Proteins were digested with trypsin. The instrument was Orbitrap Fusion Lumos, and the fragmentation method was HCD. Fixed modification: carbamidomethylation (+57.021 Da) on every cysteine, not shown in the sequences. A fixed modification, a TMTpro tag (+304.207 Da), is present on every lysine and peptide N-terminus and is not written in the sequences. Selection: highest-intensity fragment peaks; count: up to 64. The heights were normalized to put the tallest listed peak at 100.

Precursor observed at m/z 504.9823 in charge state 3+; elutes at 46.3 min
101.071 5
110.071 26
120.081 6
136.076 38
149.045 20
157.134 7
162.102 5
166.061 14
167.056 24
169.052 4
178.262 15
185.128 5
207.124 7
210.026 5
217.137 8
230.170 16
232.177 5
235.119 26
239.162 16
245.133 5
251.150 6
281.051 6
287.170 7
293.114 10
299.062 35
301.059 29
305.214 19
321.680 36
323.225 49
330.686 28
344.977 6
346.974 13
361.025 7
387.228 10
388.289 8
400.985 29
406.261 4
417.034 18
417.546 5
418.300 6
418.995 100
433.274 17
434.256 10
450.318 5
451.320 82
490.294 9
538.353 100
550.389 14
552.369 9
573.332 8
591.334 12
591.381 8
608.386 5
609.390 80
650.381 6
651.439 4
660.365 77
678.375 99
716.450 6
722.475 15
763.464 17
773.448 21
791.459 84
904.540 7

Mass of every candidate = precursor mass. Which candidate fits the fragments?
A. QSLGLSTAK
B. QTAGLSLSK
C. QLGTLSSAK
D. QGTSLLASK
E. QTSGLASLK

D, namely QGTSLLASK.

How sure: almost certain, 99%
What each peak is: 101.071 (Q immonium); 157.134 (internal LA-CO); 185.128 (internal LA); 305.214 (tag ion); 433.274 (b1); 451.320 (y1); 490.294 (b2); 538.353 (y2); 573.332 (b3-H2O); 591.381 (y3-H2O); 609.390 (y3); 650.381 (a4); 660.365 (b4-H2O); 678.375 (b4); 722.475 (y4); 763.464 (a5); 773.448 (b5-H2O); 791.459 (b5); 904.540 (b6)